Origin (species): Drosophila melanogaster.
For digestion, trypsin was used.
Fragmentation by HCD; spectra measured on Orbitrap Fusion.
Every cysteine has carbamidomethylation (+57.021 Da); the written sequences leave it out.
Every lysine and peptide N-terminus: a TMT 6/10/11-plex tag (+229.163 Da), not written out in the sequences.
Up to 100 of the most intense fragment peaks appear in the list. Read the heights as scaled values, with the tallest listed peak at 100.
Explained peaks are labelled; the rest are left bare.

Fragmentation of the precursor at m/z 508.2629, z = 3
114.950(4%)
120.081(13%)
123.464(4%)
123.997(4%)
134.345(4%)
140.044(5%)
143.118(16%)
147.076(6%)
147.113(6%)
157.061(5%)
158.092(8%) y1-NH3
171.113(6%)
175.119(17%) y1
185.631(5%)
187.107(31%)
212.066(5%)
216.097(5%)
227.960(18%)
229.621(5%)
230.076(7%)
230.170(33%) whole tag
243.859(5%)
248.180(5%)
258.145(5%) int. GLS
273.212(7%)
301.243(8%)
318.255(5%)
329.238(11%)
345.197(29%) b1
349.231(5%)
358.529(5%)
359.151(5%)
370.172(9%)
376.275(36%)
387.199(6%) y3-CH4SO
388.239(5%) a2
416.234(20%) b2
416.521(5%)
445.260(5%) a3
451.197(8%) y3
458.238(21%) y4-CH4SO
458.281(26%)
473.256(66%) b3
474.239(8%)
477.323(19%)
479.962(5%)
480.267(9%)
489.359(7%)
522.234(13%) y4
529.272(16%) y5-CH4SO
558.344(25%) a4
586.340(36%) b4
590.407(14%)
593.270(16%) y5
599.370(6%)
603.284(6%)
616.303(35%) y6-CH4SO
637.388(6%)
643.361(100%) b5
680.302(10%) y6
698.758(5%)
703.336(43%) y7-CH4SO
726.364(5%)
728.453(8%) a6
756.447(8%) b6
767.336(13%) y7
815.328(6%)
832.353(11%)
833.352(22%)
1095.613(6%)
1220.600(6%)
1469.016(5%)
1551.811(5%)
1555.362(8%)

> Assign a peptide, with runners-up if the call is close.
DAGLGLSSAAM[Oxidation]ER 99%

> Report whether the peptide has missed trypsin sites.
There are none.

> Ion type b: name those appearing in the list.
b1, b2, b3, b4, b5 and b6.

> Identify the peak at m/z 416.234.
The identity of the m/z 416.234 peak is b2: the first 2 residues (DA), charge 1+.

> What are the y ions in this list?
y1, y3, y4, y5, y6 and y7.